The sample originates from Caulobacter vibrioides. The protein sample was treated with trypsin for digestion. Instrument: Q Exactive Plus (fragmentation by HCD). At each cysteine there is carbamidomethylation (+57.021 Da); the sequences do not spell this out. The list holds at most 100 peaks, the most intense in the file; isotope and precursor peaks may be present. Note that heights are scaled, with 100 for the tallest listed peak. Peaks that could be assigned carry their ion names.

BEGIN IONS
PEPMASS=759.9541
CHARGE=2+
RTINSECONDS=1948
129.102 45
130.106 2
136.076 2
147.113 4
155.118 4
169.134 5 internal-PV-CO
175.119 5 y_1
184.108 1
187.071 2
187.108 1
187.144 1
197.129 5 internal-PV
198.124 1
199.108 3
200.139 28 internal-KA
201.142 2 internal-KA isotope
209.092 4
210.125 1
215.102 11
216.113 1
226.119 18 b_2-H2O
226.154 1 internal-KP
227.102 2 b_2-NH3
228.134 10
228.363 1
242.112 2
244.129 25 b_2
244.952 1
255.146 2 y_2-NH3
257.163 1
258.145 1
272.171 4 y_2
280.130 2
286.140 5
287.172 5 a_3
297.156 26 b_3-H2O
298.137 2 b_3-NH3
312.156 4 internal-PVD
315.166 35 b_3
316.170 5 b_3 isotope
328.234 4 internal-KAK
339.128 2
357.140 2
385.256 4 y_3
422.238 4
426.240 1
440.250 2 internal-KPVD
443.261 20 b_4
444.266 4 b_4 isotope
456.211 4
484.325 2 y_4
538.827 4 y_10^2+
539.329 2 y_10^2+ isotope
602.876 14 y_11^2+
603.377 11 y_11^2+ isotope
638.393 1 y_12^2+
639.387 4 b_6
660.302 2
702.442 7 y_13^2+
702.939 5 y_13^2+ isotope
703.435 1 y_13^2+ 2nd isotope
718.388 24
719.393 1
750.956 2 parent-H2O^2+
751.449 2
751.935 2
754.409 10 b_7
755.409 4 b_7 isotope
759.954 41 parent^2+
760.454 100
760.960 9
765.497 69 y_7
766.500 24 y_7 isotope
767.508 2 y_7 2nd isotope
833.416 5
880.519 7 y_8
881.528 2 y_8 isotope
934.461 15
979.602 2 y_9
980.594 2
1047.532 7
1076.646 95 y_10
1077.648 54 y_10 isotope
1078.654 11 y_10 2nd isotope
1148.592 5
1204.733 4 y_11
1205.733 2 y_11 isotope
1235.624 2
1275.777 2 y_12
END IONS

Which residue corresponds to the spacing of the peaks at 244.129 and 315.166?
A gap of 71.037 fits alanine (A), residue mass 71.037.

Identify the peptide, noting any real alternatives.
DKAKPVDPALVLPR
ID confidence: 99%
Likely also present: VDASTITDPAQFQK, 2+, precursor 760.88. Ions: y_1 147.113, b_2 215.102, b_3 286.140, y_3 422.238, y_6 718.388, y_7 833.416, y_8 934.461, y_10 1148.592, y_11 1235.624